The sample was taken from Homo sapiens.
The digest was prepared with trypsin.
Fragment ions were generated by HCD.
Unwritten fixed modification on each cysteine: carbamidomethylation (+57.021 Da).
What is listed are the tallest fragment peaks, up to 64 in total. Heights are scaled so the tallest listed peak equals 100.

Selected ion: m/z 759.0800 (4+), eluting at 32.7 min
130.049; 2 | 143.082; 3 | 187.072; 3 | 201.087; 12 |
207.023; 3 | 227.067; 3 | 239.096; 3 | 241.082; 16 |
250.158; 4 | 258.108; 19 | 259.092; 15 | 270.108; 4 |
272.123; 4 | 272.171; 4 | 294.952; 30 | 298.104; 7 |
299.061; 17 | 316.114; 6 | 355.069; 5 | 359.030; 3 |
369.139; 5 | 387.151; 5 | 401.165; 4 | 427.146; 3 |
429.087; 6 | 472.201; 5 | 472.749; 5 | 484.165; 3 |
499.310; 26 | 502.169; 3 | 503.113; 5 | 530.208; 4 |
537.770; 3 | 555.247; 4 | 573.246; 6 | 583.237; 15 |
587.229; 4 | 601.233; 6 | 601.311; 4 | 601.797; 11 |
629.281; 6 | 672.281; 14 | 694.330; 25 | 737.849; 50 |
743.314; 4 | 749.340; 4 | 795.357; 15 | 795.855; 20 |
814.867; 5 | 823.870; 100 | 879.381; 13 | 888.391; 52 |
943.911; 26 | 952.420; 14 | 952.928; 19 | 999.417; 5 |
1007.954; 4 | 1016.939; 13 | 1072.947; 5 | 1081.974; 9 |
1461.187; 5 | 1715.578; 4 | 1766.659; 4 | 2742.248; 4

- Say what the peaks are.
  272.171 -> y2 +PR | 499.310 -> y4 +AR | 250.158 -> y4^2 | 472.749 -> y9^2 | 694.330 -> y13^2 | 737.849 -> y14^2 +S | 795.357 -> y15^2 +D | 823.870 -> y16^2 +G | 888.391 -> y17^2 +E | 952.420 -> y18^2 +Q | 1016.939 -> y19^2 +E | 316.114 -> b3 +EDA | 672.281 -> b7 | 743.314 -> b8 +A | 814.867 -> y16-18^2 | 879.381 -> y17-18^2 | 943.911 -> y18-17^2 | 1072.947 -> y20-17^2 | 227.067 -> b2-18 | 298.104 -> b3-18 | 427.146 -> b4-18 | 484.165 -> b5-18 | 583.237 -> b6-18 | 143.082 -> int. AA | 187.072 -> int. DA | 201.087 -> int. AE | 241.082 -> int. EE-18 | 258.108 -> int. EQ | 259.092 -> int. EE | 272.123 -> int. AAE | 369.139 -> int. EEQ-18 | 387.151 -> int. EEQ | 401.165 -> int. AAEE | 795.855 -> y15^2 isotope | 952.928 -> y18^2 isotope

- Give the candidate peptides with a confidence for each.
  EDAEGVAAEEEQEGDSGEQETGATDARPR
Probability correct: 0.90
Could also be: none in contention